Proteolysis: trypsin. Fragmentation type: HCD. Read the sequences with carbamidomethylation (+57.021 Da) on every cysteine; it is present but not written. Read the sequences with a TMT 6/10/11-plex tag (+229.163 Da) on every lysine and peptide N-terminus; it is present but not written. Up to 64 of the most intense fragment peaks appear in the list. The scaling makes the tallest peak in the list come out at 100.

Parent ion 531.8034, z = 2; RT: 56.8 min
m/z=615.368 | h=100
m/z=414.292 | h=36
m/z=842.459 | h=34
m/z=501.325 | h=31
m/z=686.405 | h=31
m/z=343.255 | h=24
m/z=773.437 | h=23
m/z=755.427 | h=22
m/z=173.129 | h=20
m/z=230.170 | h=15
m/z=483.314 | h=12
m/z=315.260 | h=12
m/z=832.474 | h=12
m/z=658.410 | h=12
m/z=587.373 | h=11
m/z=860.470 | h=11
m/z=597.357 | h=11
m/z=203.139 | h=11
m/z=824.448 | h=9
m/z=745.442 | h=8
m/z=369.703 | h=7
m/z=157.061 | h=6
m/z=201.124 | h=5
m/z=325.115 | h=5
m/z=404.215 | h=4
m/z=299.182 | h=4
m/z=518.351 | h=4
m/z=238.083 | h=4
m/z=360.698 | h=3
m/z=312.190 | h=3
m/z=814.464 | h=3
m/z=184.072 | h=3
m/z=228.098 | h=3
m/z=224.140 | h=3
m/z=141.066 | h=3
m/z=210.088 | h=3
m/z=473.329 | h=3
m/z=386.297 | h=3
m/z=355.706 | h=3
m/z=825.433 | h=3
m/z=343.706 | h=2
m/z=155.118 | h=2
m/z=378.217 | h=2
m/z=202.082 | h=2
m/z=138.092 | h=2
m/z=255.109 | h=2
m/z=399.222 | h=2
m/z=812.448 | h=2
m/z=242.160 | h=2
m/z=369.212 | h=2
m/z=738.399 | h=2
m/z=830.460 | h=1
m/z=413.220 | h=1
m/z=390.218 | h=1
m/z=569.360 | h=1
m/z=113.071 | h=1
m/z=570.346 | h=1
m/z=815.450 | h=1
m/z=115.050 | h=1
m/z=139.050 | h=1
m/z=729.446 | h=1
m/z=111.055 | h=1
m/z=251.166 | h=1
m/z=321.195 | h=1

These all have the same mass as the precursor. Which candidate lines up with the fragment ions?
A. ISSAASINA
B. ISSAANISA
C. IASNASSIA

Selected: C, IASNASSIA. How many b and y ions does each candidate match? 2 for A, 3 for B and 8 for C.

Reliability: 99%
Peak labels:
SI-CO internal 173.13
SN-H2O internal 184.07
SI internal 201.12
SN internal 202.08
y2+ 203.14
intact tag 230.17
a1+ 315.26
b1+ 343.26
a2+ 386.30
b2+ 414.29
a3+ 473.33
b3-H2O+ 483.31
b3+ 501.33
a4+ 587.37
b4-H2O+ 597.36
b4+ 615.37
a5+ 658.41
b5+ 686.41
a6+ 745.44
b6-H2O+ 755.43
b6+ 773.44
a7+ 832.47
b7-H2O+ 842.46
b7+ 860.47